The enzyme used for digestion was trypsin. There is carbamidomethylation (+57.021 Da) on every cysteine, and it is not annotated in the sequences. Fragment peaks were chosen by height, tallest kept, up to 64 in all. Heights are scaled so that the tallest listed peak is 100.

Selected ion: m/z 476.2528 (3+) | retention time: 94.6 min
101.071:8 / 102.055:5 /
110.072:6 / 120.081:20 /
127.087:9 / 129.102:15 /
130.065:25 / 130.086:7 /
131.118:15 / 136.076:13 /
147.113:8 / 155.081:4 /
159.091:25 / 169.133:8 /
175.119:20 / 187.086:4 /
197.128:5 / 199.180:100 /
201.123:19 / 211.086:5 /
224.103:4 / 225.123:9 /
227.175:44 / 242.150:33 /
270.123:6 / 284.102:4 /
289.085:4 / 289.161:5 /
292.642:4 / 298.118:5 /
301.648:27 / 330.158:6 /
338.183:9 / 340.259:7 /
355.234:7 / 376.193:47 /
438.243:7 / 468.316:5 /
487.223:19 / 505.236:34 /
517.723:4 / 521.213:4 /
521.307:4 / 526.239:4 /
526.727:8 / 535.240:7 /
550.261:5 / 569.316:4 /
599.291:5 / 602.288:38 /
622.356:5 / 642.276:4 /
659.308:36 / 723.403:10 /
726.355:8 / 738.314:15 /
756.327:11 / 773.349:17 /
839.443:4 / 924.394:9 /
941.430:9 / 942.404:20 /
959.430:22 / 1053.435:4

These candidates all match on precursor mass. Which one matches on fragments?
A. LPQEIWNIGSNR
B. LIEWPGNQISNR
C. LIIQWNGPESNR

Candidate C: LIIQWNGPESNR.

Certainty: confident, 99%
Peak assignments: 101.07 [Imm-Q], 102.06 [Imm-E], 127.09 [int(GP-CO)], 155.08 [int(GP)], 159.09 [Imm-W], 175.12 [y1], 199.18 [a2], 227.18 [b2], 242.15 [int(IQ)], 289.16 [y2], 292.64 [y5-H2O++], 301.65 [y5++], 330.16 [y6++], 340.26 [b3], 355.23 [int(IIQ)], 376.19 [y3], 468.32 [b4], 487.22 [y4-H2O], 505.24 [y4], 535.24 [y9-H2O++], 602.29 [y5], 659.31 [y6], 756.33 [y7-NH3], 773.35 [y7], 942.40 [y8-NH3], 959.43 [y8]